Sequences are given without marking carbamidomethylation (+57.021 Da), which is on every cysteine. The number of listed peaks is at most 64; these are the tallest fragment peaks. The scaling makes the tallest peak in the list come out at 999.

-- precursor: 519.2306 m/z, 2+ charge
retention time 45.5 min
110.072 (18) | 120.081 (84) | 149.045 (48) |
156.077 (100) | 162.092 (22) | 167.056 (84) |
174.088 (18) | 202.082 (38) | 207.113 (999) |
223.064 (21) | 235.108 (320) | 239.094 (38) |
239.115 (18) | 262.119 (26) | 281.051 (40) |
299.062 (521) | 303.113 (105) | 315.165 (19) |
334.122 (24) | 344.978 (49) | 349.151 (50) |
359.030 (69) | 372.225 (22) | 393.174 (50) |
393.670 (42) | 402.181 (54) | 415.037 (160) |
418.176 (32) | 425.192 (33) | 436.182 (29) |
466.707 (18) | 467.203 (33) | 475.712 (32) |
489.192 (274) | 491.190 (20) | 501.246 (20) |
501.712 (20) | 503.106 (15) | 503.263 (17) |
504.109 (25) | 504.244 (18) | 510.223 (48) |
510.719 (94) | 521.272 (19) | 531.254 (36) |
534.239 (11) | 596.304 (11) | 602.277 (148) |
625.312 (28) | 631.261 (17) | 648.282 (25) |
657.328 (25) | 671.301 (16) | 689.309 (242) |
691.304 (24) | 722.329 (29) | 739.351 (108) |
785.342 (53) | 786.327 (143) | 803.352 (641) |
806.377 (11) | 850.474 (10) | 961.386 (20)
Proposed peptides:
1. SFNSLWM(ox)H	0.99
Elemental formula: C47H64N12O13S; Share of listed intensity explained: 74%; Bond coverage: 7 of 7; Source protein: Ameloblastin (AMBN, Q9NP70); Position in protein: 70-77; Organism: Homo sapiens; Residues the ladder does not order: none
Ion assignments: imm(H) = 110.072, imm(F) = 120.081, y1 = 156.077, internal NS-28 = 174.088, internal NS = 202.082, a2 = 207.113, b2 = 235.108, y2-64 = 239.115, internal FN = 262.119, y2 = 303.113, internal NSL = 315.165, internal WM(ox) = 334.122, b3 = 349.151, y6-18(2+) = 393.174, y6-17(2+) = 393.670, y6(2+) = 402.181, b4-18 = 418.176, y3-64 = 425.192, b4 = 436.182, y7-18(2+) = 466.707, y7-17(2+) = 467.203, y7(2+) = 475.712, y3 = 489.192, internal NSLW = 501.246, prec-18(2+) = 510.223, prec-17(2+) = 510.719, b5-18 = 531.254, internal SLWM(ox) = 534.239, y4 = 602.277, y5-64 = 625.312, y5-18 = 671.301, y5 = 689.309, y6-64 = 739.351, y6-18 = 785.342, y6-17 = 786.327, y6 = 803.352

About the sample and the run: The sample under study is from Homo sapiens. Fragmentation: HCD.